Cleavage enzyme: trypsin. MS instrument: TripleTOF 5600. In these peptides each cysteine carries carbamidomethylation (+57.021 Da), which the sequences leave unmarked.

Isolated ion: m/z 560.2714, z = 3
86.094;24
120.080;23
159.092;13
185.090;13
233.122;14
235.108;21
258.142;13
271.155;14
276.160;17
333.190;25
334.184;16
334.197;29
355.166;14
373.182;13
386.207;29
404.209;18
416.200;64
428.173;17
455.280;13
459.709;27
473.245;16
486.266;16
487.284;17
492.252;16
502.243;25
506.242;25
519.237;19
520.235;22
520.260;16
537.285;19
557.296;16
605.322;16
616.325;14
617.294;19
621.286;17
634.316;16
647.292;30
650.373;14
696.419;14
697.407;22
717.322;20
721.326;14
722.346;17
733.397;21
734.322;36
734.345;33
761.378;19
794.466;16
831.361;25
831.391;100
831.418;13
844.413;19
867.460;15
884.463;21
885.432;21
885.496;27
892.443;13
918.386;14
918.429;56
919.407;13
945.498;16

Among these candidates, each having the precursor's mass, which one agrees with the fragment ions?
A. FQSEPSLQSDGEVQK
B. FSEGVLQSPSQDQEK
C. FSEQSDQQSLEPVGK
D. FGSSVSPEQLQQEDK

B, sequence FSEGVLQSPSQDQEK. Totals of matched b and y ions: 0 for A, 12 for B, 1 for C and 3 for D.

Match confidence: 99%
Ion assignments: {"L/I immonium": 86.094, "F immonium": 120.080, "b2": 235.108, "y2-H2O": 258.142, "y2": 276.160, "y3-H2O": 386.207, "y3": 404.209, "y7++": 416.200, "PSQD internal": 428.173, "y8++": 459.709, "y4": 519.237, "b5": 520.235, "y5": 647.292, "y6": 734.322, "b7": 761.378, "y7": 831.391, "y8": 918.429}